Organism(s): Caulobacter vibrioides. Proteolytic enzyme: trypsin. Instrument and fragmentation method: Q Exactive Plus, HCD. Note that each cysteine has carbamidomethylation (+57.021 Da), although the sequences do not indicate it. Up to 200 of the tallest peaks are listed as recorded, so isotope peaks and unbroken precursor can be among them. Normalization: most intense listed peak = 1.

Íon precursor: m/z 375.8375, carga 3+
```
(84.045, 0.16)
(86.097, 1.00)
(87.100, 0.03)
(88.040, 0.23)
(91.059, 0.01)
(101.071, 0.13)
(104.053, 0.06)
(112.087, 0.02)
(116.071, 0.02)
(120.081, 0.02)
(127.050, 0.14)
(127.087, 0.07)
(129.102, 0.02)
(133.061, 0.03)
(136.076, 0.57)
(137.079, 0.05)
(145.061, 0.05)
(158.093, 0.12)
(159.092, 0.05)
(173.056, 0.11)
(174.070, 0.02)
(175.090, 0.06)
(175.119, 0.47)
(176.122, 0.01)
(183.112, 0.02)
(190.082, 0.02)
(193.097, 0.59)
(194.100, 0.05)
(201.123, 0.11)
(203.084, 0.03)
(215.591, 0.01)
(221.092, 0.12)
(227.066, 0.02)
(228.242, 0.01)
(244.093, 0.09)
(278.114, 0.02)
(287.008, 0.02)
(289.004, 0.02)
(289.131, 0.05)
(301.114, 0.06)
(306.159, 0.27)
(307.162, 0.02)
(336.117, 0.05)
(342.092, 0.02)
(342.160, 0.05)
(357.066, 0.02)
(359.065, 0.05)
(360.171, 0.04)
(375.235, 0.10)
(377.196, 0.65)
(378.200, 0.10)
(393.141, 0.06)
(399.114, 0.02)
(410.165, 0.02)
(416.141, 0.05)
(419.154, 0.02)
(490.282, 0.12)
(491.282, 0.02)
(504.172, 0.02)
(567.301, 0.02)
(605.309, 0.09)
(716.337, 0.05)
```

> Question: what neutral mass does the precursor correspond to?
It comes to 1124.491 Da, via (m/z − 1.00728) × 3.

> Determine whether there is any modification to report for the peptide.
The answer is no.

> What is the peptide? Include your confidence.
GYGDQDLAMR
Match confidence: 0.99

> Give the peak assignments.
175.119 y1; 306.159 y2; 490.282 y4; 605.309 y5; 221.092 b2; 278.114 b3; 393.141 b4; 158.093 y1-NH3; 289.131 y2-NH3; 360.171 y3-NH3; 716.337 y6-NH3; 203.084 b2-H2O; 504.172 b5-NH3; 193.097 a2; 145.061 int GD-CO; 173.056 int GD; 244.093 int DQ; 301.114 int GDQ; 336.117 int YGD; 416.141 int GDQD; 84.045 imm(Q-NH3); 86.097 imm(L/I); 88.040 imm(D); 101.071 imm(Q); 104.053 imm(M); 112.087 imm(R-NH3); 136.076 imm(Y); 87.100 imm(L/I) isotope; 137.079 imm(Y) isotope; 176.122 y1 isotope; 194.100 a2 isotope; 307.162 y2 isotope; 491.282 y4 isotope